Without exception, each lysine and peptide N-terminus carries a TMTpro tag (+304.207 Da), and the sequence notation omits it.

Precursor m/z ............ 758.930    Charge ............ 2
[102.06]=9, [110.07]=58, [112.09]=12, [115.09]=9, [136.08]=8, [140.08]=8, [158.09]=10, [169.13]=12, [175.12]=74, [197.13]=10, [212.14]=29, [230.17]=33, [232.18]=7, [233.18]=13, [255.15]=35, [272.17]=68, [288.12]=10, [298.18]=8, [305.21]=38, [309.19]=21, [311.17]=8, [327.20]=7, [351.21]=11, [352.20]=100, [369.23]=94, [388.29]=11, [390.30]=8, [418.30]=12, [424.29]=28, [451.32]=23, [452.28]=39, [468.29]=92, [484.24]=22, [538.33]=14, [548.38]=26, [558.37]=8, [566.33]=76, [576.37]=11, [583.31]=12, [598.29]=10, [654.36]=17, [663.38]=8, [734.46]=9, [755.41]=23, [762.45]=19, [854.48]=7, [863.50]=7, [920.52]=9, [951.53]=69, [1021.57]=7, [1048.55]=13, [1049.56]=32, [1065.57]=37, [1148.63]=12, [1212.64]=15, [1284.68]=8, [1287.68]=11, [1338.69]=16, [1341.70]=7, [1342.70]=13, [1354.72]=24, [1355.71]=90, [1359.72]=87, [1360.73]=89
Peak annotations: {"y1 +R": 175.12, "y2 +P": 272.17, "y3 +P": 369.23, "y4 +V": 468.29, "y6 +GE": 654.36, "y7 +T": 755.41, "y8 +V": 854.48, "y9 +P": 951.53, "y10 +N": 1065.57, "b1 +F": 452.28, "b2 +N": 566.33, "b3 +P": 663.38, "b4 +V": 762.45, "b5 +T": 863.50, "b6 +G": 920.52, "b7 +E": 1049.56, "b8 +V": 1148.63, "y1-NH3": 158.09, "y2-NH3": 255.15, "y3-H2O": 351.21, "y3-NH3": 352.20, "y10-NH3": 1048.55, "a1": 424.29, "a2": 538.33, "a4": 734.46, "a7": 1021.57, "internal-PV-CO": 169.13, "internal-PV": 197.13, "internal-TGE": 288.12, "internal-PVT": 298.18, "internal-NPV": 311.17, "internal-PVTGE": 484.24, "internal-PVTGEV": 583.31, "imm(E)": 102.06, "imm(R-NH3)": 112.09, "tag ion": 305.21}
Candidates, best first:
  FNPVTGEVPPR (confidence 0.99)
PTMs: only the fixed ones
Elemental formula: C63[13C]7H110N16[15N]2O19
Calculated mass: 1515.8370 Da
Share of listed intensity explained: 61%
Backbone bonds with an ion: 10 of 10
Precursor neutral mass: 1515.845 Da
Order taken from the database: none

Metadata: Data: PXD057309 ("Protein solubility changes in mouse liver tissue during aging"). The sample under study is from Mus musculus. Recorded for this sample: run type: fraction series; material: liver; fraction: 40. Peptides were produced with trypsin as the protease. Instrument: Orbitrap Exploris 480, HCD.